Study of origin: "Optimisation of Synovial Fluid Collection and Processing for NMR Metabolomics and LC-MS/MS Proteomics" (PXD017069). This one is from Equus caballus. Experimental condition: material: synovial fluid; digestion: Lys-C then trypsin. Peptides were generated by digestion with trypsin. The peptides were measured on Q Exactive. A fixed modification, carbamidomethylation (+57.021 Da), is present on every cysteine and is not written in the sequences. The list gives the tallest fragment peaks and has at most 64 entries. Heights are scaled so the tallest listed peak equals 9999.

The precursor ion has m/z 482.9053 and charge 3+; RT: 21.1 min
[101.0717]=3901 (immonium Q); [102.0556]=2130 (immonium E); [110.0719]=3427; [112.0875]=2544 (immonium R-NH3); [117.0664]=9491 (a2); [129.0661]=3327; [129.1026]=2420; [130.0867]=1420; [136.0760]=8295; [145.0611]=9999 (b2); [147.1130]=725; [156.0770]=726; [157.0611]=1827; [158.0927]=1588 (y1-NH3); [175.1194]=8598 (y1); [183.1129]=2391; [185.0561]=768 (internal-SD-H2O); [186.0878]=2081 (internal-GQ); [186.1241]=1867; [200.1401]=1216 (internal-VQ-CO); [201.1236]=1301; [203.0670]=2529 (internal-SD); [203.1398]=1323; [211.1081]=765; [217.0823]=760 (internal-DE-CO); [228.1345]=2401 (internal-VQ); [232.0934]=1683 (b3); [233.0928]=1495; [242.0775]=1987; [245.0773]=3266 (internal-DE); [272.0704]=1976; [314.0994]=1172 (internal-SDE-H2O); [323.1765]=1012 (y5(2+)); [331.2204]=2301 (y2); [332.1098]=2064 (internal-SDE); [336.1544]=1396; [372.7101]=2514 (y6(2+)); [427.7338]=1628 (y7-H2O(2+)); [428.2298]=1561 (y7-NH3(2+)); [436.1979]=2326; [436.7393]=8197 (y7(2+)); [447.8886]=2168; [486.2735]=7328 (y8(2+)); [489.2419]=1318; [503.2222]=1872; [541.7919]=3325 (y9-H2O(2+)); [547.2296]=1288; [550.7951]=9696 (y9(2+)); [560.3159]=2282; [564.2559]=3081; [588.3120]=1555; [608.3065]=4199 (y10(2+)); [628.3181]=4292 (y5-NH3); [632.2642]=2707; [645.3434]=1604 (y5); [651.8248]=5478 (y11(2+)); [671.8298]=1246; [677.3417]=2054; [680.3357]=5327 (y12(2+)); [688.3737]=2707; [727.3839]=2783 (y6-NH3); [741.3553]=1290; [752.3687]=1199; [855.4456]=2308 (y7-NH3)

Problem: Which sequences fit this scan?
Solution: SGSDEVQVGQERR
Certainty: 99%
Runners-up: n/a